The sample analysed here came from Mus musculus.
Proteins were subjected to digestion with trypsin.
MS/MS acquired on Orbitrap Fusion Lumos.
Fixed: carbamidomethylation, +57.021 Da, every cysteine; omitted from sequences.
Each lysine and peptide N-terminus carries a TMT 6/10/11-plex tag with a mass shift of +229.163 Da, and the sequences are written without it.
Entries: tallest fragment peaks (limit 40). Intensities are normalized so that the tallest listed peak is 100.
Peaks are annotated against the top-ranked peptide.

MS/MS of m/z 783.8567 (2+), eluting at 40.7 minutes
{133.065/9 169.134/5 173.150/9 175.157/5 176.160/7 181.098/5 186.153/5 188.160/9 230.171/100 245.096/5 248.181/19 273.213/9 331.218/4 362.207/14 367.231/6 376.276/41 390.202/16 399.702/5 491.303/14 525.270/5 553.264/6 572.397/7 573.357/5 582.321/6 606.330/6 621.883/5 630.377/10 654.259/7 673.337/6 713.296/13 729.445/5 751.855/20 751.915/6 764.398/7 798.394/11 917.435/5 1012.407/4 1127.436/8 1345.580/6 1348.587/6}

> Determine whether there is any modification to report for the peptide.
Yes. To report: oxidation on M4.

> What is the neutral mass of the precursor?
1565.699 Da, found by subtracting 1.00728 from the m/z and multiplying the difference by 2.

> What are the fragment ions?
mz,ion
230.171,tag ion
362.207,a1
376.276,y1
390.202,b1
491.303,y2
525.270,a2
553.264,b2
606.330,y3
713.296,b3
751.855,precursor-CH4SO²⁺
1012.407,b6-CH4SO
1127.436,b7-CH4SO

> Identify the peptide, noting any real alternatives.
CYCM(+15.99)TDDK
How sure: 0.99

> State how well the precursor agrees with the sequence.
We calculate m/z 783.8538, so the error is +3.7 ppm.